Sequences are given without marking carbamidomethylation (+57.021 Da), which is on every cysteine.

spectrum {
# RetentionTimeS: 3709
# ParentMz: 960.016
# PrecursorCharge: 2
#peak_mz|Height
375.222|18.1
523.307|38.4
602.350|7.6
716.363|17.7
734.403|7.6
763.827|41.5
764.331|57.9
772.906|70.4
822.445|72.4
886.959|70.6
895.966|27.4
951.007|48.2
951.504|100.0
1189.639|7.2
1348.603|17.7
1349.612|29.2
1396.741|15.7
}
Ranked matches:
1. RHTKPNPMAGVQGGIVEK 90%
Elemental formula: C82H139N27O24S
Intensity explained: 73%
Residues whose order the peaks leave open: R1-K4, P5-N6, P7-V11
What each peak is: 375.222 is y3, 523.307 is b4, 602.350 is y6, 716.363 is b14++, 734.403 is b6, 772.906 is b15++, 822.445 is b16++, 886.959 is b17++, 951.007 is p-H2O++, 951.504 is p-NH3++, 1189.639 is b11, 1396.741 is y14

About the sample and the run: Species sampled: Pseudomonas putida KT2440. Conditions of this sample: strain: PaW85 (KT2440 isogenic); material: whole cells; genotype: rluA deletion; medium: M9 glucose + casamino acids; time: mid-log phase. The protease used was trypsin. The instrument used was LTQ Orbitrap XL.